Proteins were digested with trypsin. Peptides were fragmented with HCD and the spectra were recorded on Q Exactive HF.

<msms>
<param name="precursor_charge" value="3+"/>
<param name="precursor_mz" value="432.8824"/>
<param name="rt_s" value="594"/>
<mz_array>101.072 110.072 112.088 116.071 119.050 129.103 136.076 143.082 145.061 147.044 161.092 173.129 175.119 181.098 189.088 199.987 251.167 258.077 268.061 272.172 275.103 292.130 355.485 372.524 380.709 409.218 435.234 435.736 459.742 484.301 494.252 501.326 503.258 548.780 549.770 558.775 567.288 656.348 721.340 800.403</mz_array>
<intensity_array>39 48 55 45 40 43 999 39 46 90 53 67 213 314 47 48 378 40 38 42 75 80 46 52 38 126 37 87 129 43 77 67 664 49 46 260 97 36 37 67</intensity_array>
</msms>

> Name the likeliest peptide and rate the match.
YQSTGSGDGIRR
Est. probability: 99%
Other possibilities: n/a

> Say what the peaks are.
175.119: y1, 501.326: y4, 251.167: y4²⁺, 380.709: y7²⁺, 409.218: y8²⁺, 459.742: y9²⁺, 503.258: y10²⁺, 567.288: y11²⁺, 292.130: b2, 484.301: y4-NH3, 656.348: y6-NH3, 800.403: y8-NH3, 494.252: y10-H2O²⁺, 558.775: y11-NH3²⁺, 275.103: b2-NH3, 145.061: internal GS, 161.092: internal ST-CO, 189.088: internal ST, 101.072: imm. Q, 112.088: imm. R-NH3, 136.076: imm. Y